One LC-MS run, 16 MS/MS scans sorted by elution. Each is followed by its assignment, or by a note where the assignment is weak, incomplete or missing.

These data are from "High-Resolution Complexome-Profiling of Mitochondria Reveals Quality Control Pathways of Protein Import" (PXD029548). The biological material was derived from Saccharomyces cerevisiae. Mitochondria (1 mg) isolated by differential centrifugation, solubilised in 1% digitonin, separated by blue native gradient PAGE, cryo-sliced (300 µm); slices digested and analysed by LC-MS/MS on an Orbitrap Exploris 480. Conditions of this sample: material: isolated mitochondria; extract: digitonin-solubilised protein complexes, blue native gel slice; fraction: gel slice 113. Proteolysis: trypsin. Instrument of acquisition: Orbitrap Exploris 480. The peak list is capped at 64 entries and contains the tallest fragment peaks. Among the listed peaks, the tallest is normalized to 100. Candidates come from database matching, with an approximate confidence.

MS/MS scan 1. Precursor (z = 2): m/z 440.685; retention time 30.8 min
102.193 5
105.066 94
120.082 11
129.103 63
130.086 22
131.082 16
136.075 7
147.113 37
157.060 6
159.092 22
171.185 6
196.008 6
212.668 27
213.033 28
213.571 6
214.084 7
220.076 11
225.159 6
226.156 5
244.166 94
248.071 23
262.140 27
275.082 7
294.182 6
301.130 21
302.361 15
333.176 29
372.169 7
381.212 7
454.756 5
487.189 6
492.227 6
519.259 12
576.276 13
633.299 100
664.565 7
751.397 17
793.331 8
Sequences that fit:
1. SC[Carbamidomethyl]GGWADK	0.99
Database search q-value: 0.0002; Order not fixed by the main ion series: none
Peak annotations:
633.299: y6+
129.103: y1-H2O+
147.113: y1+
333.176: y3+
262.140: y2+
248.071: b2+
130.086: y1-NH3+
159.092: Imm-W
301.130: int(GGW)
576.276: y5+
519.259: y4+
220.076: a2+
793.331: y7+
275.082: int(C[Carbamidomethyl]GG)
372.169: int(GGWA)

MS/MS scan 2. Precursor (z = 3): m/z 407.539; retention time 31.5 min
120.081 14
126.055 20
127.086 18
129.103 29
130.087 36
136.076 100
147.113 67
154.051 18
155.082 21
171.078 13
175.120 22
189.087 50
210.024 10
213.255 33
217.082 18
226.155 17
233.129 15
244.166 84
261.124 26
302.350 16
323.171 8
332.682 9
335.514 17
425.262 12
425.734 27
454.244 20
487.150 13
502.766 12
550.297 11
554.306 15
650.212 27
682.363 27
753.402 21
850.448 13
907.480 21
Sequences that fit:
1. SEPGPAQEHIR	0.99
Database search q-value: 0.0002; Order not fixed by the main ion series: S1-E2, H9-I10
Peak annotations:
189.087: a2+
425.734: y7++
682.363: y5+
175.120: y1+
907.480: y8+
753.402: y6+
454.244: y8++
217.082: b2+
335.514: y9+++
554.306: y4+
850.448: y7+
425.262: y3+
502.766: y9++
332.682: y5-H2O++
323.171: int(PGPA)

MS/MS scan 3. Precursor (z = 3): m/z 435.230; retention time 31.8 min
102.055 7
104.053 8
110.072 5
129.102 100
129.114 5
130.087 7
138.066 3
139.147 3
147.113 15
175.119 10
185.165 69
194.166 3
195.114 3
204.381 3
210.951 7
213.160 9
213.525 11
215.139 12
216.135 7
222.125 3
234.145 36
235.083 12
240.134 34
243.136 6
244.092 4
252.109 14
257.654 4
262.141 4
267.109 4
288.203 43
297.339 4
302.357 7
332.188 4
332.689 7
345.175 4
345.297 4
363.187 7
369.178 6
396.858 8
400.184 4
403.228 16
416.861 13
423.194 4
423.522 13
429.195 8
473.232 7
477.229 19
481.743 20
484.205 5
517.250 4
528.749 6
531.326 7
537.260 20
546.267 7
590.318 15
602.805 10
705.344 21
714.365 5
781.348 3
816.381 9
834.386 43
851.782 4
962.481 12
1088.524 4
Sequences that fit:
1. VIEKEDLNESK	0.99
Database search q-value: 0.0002; Order not fixed by the main ion series: none
Peak annotations:
129.102: y1-H2O+
185.165: a2+
834.386: y7+
234.145: y2+
705.344: y6+
537.260: y9-H2O++
481.743: y8++
477.229: y4+
590.318: y5+
147.113: y1+
215.139: int(IE-CO)
962.481: y8+
602.805: y10++
816.381: y7-H2O+
213.160: b2+
473.232: y8-NH3++
363.187: y3+
546.267: y9++
102.055: Imm-E
216.135: y2-H2O+
130.087: y1-NH3+
243.136: int(IE)
714.365: b6+
345.175: y3-H2O+
244.092: int(NE)

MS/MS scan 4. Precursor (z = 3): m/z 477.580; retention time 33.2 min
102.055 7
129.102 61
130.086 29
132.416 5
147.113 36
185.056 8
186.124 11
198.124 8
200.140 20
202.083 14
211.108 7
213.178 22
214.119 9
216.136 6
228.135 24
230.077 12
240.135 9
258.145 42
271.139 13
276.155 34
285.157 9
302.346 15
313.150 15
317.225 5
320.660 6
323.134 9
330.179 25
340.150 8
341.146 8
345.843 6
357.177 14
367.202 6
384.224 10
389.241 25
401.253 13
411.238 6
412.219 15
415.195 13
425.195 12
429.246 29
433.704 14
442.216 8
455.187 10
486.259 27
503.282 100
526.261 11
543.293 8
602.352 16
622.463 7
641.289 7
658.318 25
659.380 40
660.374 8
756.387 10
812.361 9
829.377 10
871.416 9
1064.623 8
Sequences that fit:
1. KSNVNDNGVNLEK	0.99
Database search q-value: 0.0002; Order not fixed by the main ion series: K1-S2
Peak annotations:
503.282: y4+
129.102: y1-H2O+
258.145: y2-H2O+
659.380: y6+
147.113: y1+
276.155: y2+
429.246: b4+
130.086: y1-NH3+
486.259: y4-NH3+
658.318: b6+
330.179: b3+
389.241: y3+
228.135: int(NL)
200.140: int(NL-CO)
602.352: y5+
412.219: b4-NH3+
313.150: b3-NH3+
357.177: int(NLE)
202.083: int(SN)
271.139: int(NGV)
415.195: b8++
401.253: a4+
230.077: int(ND)
186.124: int(NV-CO)
526.261: b5-NH3+
384.224: int(GVNL)
829.377: b8+
756.387: y7-NH3+
871.416: y8-NH3+
812.361: b8-NH3+
214.119: int(NV)
543.293: b5+
198.124: b2-H2O+
641.289: b6-NH3+
102.055: Imm-E
411.238: b4-H2O+
320.660: b6-H2O++
216.136: b2+

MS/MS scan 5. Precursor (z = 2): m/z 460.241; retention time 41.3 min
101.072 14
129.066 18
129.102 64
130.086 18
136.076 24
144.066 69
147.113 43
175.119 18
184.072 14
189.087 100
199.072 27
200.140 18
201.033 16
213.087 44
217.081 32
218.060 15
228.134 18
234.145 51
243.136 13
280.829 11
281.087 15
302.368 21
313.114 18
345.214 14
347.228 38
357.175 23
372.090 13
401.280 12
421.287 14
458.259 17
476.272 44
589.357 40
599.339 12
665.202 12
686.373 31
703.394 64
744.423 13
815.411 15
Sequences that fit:
1. DTNIELSK	0.99
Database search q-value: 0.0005; Order not fixed by the main ion series: D1-T2
Peak annotations:
189.087: a2+
703.394: y6+
129.102: y1-H2O+
234.145: y2+
476.272: y4+
147.113: y1+
589.357: y5+
347.228: y3+
217.081: b2+
686.373: y6-NH3+
199.072: b2-H2O+
357.175: int(NIE)
228.134: int(NI)
130.086: y1-NH3+
313.114: b3-H2O+
200.140: int(NI-CO)
458.259: y4-H2O+
243.136: int(IE)

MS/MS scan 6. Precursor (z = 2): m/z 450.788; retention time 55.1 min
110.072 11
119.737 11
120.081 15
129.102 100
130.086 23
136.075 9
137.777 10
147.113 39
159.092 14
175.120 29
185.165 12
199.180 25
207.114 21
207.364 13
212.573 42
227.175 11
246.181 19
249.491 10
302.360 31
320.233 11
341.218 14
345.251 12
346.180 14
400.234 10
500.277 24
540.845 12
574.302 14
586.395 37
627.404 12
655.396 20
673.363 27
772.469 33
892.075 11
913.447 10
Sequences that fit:
1. KWAGLVVK	0.99
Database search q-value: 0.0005; Order not fixed by the main ion series: A3-L5
Peak annotations:
129.102: y1-H2O+
147.113: y1+
586.395: y6+
772.469: y7+
130.086: y1-NH3+
655.396: b6+
246.181: y2+
159.092: Imm-W
341.218: int(AGLV)
345.251: y3+

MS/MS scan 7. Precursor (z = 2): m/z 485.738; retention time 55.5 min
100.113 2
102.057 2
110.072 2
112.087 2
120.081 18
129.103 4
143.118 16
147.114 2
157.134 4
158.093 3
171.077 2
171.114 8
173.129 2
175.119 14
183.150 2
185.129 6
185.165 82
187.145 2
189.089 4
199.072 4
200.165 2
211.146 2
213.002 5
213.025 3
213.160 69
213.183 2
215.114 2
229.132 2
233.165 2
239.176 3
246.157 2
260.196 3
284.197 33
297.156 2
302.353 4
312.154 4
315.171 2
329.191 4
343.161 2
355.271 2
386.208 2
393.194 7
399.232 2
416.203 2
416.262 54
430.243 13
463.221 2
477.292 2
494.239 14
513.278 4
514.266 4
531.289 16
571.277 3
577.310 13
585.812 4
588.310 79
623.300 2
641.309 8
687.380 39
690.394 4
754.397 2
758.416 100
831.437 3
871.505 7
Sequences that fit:
1. ESLFTAM[Oxidation]R	0.90
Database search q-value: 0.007; Order not fixed by the main ion series: E1-S2, A6-M7
Peak annotations:
120.081: Imm-F
175.119: y1+
494.239: y4+
577.310: y5-CH4SO+
430.243: y4-CH4SO+
641.309: y5+
393.194: y3+
690.394: y6-CH4SO+
199.072: b2-H2O+
329.191: y3-CH4SO+
312.154: b3-H2O+
189.089: a2+
158.093: y1-NH3+
623.300: y5-H2O+
754.397: y6+
102.057: a1+
112.087: Imm-R-NH3

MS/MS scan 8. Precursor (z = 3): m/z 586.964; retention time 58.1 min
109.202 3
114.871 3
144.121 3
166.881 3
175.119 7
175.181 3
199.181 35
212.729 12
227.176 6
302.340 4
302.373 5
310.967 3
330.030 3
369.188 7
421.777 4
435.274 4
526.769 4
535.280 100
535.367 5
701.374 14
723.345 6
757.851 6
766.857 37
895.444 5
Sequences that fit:
1. LLSSSSDPRDHEFIR	0.90
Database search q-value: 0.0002; Order not fixed by the main ion series: S4-D7, P8-D10, H11-E12, F13-I14
Peak annotations:
535.280: y8++
766.857: y13++
199.181: a2+
701.374: y5+
175.119: y1+
369.188: int(DPR)
723.345: y12++
227.176: b2+
757.851: y13-H2O++
526.769: y8-NH3++
435.274: y3+

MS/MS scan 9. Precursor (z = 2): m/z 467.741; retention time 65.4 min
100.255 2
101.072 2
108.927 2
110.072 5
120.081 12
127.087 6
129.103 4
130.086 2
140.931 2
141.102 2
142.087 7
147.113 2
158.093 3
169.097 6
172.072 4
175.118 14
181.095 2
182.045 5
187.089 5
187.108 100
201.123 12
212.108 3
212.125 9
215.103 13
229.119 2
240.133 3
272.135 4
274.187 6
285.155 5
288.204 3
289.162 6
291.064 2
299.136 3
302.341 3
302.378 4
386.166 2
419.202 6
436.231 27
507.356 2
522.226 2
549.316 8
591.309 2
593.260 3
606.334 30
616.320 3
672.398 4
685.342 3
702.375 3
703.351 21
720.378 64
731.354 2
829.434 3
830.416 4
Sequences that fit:
1. DVNGLFNR	0.99
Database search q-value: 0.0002; Order not fixed by the main ion series: D1-V2
Peak annotations:
187.108: a2+
720.378: y6+
606.334: y5+
436.231: y3+
703.351: y6-NH3+
175.118: y1+
215.103: b2+
120.081: Imm-F
549.316: y4+
289.162: y2+
419.202: y3-NH3+
285.155: int(NGL)
272.135: y2-NH3+
172.072: int(NG)
158.093: y1-NH3+
386.166: b4+

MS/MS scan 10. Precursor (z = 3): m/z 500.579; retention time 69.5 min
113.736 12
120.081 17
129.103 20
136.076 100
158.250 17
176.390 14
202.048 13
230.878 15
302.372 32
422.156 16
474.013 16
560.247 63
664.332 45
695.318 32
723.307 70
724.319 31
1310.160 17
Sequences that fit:
1. [Gln->pyro-Glu]-QREYYLM[Oxidation]EQLK	0.90
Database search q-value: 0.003; Order not fixed by the main ion series: Q1-Y4, M7-K11
Peak annotations:
136.076: Imm-Y
723.307: b5+
560.247: b4+
664.332: y5+
695.318: a5+
129.103: y1-H2O+

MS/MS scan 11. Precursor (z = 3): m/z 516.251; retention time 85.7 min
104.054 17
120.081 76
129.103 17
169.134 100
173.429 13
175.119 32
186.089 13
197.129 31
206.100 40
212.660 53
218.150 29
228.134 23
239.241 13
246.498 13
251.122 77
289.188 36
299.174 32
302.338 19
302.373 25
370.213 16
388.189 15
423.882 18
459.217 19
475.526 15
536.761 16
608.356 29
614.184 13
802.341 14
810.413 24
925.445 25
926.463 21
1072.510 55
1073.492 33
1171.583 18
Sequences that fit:
1. MFPVFDSDASFKR	0.99
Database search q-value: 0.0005; Order not fixed by the main ion series: M1-P3, S7-D8, A9-K12
Peak annotations:
251.122: a2+
120.081: Imm-F
1072.510: y9+
175.119: y1+
608.356: y5+
925.445: y8+
810.413: y7+
1171.583: y10+
104.054: Imm-M
536.761: y9++

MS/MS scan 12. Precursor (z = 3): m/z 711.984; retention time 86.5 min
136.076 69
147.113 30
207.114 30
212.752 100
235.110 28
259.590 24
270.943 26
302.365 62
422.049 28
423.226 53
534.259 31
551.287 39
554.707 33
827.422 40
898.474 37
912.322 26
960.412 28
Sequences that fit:
1. TGTNFGNDNDAEAYLQFEK	0.90
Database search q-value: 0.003; Order not fixed by the main ion series: T1-E12, Y14-L15, F17-E18
Peak annotations:
136.076: Imm-Y
423.226: y3+
827.422: y6+
551.287: y4+
898.474: y7+
534.259: y4-NH3+
207.114: int(AY-CO)
147.113: y1+
235.110: int(AY)

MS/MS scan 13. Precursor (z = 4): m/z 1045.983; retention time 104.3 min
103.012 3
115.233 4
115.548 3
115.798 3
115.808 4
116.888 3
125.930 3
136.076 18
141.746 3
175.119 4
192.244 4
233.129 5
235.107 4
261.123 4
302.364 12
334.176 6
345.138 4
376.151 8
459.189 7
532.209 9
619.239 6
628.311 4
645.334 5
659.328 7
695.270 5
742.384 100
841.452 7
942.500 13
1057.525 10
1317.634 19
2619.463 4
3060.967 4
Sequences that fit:
1. VAYISGWAC[Carbamidomethyl]SSTLVGSTNEVSPDFGDYPYDTVPNQVER	0.60
Peak annotations:
742.384: y6+
1317.634: y11+
136.076: Imm-Y
942.500: y8+
1057.525: y9+
376.151: int(DYP)
841.452: y7+
659.328: y11++
334.176: b3+
233.129: int(YP-CO)
645.334: y5+
695.270: int(PDFGDY)
175.119: y1+
345.138: int(TNE)
261.123: int(YP)
235.107: int(AY)

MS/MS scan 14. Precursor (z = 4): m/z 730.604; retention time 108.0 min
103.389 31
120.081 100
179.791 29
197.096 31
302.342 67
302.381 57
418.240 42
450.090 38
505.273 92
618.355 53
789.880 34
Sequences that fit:
1. YAFSALFANDNLFAQGNIDNDLSVSGR	0.60
Peak annotations:
120.081: Imm-F
505.273: y5+
618.355: y6+
418.240: y4+

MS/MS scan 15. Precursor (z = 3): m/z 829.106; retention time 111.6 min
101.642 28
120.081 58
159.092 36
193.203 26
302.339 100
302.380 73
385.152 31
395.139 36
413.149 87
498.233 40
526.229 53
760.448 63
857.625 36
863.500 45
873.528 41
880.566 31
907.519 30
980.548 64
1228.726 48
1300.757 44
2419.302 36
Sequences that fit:
1. [Gln->pyro-Glu]-QDWIFSGQLQANGALIASLWRK	0.90
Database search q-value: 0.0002; Order not fixed by the main ion series: Q1-W3, F5-S6, G7-A11, N12-L15, A17-K22
Peak annotations:
413.149: b3+
980.548: y18++
760.448: y6+
120.081: Imm-F
526.229: b4+
1228.726: y11+
863.500: y16++
873.528: y7+
395.139: b3-H2O+
159.092: Imm-W
385.152: a3+

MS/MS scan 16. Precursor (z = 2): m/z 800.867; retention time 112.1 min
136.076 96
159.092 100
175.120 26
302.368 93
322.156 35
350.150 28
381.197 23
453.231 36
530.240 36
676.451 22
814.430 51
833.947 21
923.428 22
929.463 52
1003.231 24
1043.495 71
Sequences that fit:
1. [Gln->pyro-Glu]-QPYWNDFTLFMR	0.90
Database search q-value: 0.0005; Order not fixed by the main ion series: Q1-W4, F7-L9, F10-M11
Peak annotations:
159.092: Imm-W
136.076: Imm-Y
1043.495: y8+
929.463: y7+
814.430: y6+
453.231: y3+
322.156: int(YW-CO)
350.150: int(YW)
175.120: y1+